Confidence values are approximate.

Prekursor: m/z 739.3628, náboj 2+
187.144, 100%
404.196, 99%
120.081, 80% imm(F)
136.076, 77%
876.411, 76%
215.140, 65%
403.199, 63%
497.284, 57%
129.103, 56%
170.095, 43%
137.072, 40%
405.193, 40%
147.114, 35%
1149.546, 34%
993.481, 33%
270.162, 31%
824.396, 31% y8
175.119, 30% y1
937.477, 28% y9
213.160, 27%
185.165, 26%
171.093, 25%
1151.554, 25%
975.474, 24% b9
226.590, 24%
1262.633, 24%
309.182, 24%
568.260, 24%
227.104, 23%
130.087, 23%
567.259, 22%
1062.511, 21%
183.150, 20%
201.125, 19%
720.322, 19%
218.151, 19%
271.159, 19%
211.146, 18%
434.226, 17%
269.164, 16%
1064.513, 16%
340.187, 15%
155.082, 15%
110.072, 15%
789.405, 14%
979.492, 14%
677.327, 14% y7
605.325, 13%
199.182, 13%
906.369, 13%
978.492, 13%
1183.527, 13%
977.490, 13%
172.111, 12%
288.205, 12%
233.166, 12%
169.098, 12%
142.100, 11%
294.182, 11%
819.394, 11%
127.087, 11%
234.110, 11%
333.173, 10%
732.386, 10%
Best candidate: SNPELLFSSGSSPR (prob. 0.70); alternatively something else (prob. 0.30)
Precursor neutral mass: 1476.711 Da

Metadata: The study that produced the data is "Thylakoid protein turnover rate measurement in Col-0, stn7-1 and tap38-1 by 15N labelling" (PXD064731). The sample originates from Arabidopsis thaliana. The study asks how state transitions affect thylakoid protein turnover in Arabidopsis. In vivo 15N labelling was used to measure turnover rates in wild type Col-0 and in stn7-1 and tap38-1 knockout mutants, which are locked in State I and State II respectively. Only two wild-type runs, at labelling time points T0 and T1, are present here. Sample conditions: strain: Col-0; genotype: wild type; treatment: 15N metabolic labelling. The proteins had been digested by trypsin. For these measurements the instrument was Orbitrap Exploris 240 and fragmentation was done by HCD.